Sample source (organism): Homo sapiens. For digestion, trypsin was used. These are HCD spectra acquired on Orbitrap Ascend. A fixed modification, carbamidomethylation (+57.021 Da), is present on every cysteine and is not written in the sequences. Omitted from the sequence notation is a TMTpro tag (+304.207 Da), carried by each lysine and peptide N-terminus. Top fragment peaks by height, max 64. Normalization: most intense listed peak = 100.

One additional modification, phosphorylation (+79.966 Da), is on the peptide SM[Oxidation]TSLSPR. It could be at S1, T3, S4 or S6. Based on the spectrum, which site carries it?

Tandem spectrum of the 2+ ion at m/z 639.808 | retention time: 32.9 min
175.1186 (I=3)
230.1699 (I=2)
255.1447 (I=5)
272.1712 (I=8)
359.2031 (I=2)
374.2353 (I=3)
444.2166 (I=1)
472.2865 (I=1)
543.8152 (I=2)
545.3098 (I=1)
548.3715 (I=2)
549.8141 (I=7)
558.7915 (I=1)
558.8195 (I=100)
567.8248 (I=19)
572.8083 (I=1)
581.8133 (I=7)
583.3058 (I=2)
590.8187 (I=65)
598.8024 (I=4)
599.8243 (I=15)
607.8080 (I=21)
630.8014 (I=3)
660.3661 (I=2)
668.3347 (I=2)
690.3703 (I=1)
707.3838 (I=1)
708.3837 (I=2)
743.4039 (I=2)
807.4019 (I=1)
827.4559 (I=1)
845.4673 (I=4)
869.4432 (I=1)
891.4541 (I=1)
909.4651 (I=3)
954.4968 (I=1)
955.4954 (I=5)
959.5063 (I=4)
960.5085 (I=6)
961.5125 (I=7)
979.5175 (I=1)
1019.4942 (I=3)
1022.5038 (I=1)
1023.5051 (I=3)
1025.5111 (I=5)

Result: site S1, S[Phospho]M[Oxidation]TSLSPR. It is S1, and not T3, that fits y6+ at 660.3661 and y7+ at 807.4019. Take y6+ at 660.3661 and y7+ at 807.4019: this evidence fits S1 and not S4. It is S1, and not S6, that fits y3+ at 359.2031, y6+ at 660.3661 and y7+ at 807.4019.

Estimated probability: 0.99
Ion assignments: 175.12 -> y1+, 255.14 -> y2-NH3+, 272.17 -> y2+, 359.20 -> y3+, 444.22 -> a1+, 472.29 -> y4+, 590.82 -> p-H3PO4++, 607.81 -> p-CH4SO++, 630.80 -> p-H2O++, 660.37 -> y6+, 743.40 -> y7-CH4SO+, 807.40 -> y7+, 909.47 -> b6-H3PO4+